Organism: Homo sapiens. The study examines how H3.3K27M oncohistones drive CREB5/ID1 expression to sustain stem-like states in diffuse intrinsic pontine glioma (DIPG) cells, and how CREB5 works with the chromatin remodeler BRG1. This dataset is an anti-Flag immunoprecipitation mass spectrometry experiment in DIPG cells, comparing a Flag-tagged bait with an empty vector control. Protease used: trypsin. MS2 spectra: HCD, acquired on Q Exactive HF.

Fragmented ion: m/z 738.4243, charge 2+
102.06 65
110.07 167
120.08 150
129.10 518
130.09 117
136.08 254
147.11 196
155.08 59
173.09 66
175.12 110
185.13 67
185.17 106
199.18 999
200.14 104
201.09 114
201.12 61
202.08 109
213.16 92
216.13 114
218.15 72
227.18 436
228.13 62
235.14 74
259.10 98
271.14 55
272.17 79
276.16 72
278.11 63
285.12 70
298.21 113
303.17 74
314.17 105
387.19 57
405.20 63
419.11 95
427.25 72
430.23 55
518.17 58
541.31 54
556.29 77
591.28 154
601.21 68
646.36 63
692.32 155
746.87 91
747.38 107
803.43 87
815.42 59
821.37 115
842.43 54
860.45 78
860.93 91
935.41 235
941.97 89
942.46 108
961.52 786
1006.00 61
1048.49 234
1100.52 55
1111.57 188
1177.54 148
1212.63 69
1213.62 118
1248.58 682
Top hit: IVSSKPFAPLNFR, high, 90%
Monoisotopic mass: 1474.8296 Da | Mass error: +3.0 ppm | Share of listed intensity explained: 14% | Bond coverage: 4 of 12 | From protein: Histone-lysine N-methyltransferase, H3 lysine-79 specific (DOT1L, Q8TEK3) | Position in protein: 266-278 | Precursor neutral mass: 1474.834 Da
Annotated peaks: [(120.08, "F immonium"), (175.12, "y1"), (185.17, "a2"), (213.16, "b2"), (646.36, "y5"), (961.52, "y8")]